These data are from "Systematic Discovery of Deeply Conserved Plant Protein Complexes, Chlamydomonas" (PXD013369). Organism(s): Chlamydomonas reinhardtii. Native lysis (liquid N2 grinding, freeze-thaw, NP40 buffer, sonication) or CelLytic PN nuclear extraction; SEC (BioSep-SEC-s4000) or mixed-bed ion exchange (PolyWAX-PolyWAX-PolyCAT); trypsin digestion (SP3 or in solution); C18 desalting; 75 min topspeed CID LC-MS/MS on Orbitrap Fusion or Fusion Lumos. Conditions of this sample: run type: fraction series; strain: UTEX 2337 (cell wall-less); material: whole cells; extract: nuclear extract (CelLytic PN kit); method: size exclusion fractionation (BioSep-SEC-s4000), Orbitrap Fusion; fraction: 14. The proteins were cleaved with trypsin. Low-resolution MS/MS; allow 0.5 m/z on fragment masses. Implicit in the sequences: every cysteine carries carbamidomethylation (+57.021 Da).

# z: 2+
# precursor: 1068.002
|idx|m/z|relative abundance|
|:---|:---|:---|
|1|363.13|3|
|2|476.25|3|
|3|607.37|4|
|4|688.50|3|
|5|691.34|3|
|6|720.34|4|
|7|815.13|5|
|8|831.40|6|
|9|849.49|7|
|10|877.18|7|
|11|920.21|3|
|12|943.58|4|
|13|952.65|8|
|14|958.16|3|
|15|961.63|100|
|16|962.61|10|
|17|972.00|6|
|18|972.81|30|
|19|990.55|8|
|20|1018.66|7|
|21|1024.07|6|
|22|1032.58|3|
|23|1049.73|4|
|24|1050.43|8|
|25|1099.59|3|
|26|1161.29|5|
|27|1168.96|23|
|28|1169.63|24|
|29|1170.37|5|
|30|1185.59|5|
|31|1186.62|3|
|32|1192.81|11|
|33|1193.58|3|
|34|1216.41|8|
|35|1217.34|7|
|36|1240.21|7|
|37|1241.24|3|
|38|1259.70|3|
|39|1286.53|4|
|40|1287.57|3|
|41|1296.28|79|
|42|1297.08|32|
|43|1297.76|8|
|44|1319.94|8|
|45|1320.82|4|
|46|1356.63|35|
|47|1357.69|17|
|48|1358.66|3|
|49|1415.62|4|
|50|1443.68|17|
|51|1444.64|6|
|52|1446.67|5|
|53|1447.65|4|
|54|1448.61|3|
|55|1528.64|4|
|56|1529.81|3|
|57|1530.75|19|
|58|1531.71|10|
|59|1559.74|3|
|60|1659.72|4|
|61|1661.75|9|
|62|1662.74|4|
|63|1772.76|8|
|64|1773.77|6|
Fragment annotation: 363.13 = y3, 476.25 = y4, 607.37 = y5, 720.34 = y6, 849.49 = y7, 1099.59 = y9, 1259.70 = y10, 1356.63 = y11, 1443.68 = y12, 1530.75 = y13, 1661.75 = y14, 961.63 = y16++, 1018.66 = y17++, 1286.53 = b11, 1415.62 = b12, 1528.64 = b13, 1659.72 = b14, 1772.76 = b15, 952.65 = y16-H2O++, 1287.57 = b11 isotope, 1357.69 = y11 isotope, 1444.64 = y12 isotope, 1529.81 = b13 isotope, 1531.71 = y13 isotope, 1662.74 = y14 isotope, 1773.77 = b15 isotope
Ranking:
  VNPYMSSPCHIELMISEK (99%)
PTMs: only the fixed ones
Bond coverage: 13 of 17
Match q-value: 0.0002
Protein match: Uncharacterized protein (CHLRE_13g568900v5, A8HS59)
Location: 138-155
Organism: Chlamydomonas reinhardtii
Order taken from the database: P3-Y4, H10-I11, S16-K18